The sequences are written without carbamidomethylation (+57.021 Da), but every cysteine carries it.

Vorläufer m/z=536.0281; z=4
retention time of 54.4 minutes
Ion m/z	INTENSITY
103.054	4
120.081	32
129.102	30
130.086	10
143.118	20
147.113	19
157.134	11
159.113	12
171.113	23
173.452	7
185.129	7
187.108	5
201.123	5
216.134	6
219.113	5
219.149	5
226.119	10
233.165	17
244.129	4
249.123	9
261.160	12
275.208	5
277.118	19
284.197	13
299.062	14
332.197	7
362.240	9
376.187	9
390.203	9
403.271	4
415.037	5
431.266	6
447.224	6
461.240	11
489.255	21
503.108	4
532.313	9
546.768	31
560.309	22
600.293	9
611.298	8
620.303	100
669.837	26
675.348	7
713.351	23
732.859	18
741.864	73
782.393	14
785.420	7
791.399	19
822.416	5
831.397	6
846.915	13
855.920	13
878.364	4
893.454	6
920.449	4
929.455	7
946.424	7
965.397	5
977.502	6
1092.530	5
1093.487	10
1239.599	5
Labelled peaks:
| m/z | ion |
|---|---|
| 147.113 | y1 +K |
| 275.208 | y2 +K |
| 362.240 | y3 +S |
| 977.502 | y8 |
| 489.255 | y8 2+ |
| 1092.530 | y9 +D |
| 546.768 | y9 2+ |
| 1239.599 | y10 +F |
| 620.303 | y10 2+ |
| 669.837 | y11 2+ +V |
| 713.351 | y12 2+ +S |
| 741.864 | y13 2+ +G |
| 791.399 | y14 2+ +V |
| 855.920 | y15 2+ +E |
| 929.455 | y16 2+ +F |
| 171.113 | b2 +VA |
| 284.197 | b3 +L |
| 431.266 | b4 +F |
| 560.309 | b5 +E |
| 129.102 | y1-H2O |
| 130.086 | y1-NH3 |
| 611.298 | y10-H2O 2+ |
| 732.859 | y13-H2O 2+ |
| 782.393 | y14-H2O 2+ |
| 846.915 | y15-H2O 2+ |
| 920.449 | y16-H2O 2+ |
| 785.420 | b8-H2O |
| 143.118 | a2 |
| 403.271 | a4 |
| 532.313 | a5 |
| 157.134 | int AL-CO |
| 159.113 | int SV-CO |
| 185.129 | int AL |
| 187.108 | int SV |
| 216.134 | int SK |
| 226.119 | int VGS-H2O |
| 233.165 | int LF-CO |
| 244.129 | int VGS |
| 249.123 | int FE-CO |
| 261.160 | int LF |
| 277.118 | int FE |
| 332.197 | int ALF |
| 376.187 | int FEV |
| 390.203 | int LFE |
| 461.240 | int ALFE |
| 120.081 | imm F |
Top hit: VALFEVGSVFDSERNESKK
Conf.: 0.99
Chemical formula: C94H149N25O32 | Calculated mass: 2140.0800 Da | Precursor error: +1.5 ppm | Explained intensity: 87% | Backbone bonds with an ion: 13 of 18 | Source protein: Phenylalanine--tRNA ligase beta subunit (pheT, A0AA86DXI8) | Taxon: Sulfurospirillum multivorans | Measured neutral mass: 2140.083 Da

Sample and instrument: The study covers Sulfurospirillum multivorans and Sulfurospirillum cavolei NBRC 109482. The sample: material: cells; extract: crude extract, short SDS gel cleanup. Proteins were cut into peptides with trypsin. The instrument was Orbitrap Fusion, and the fragmentation method was HCD.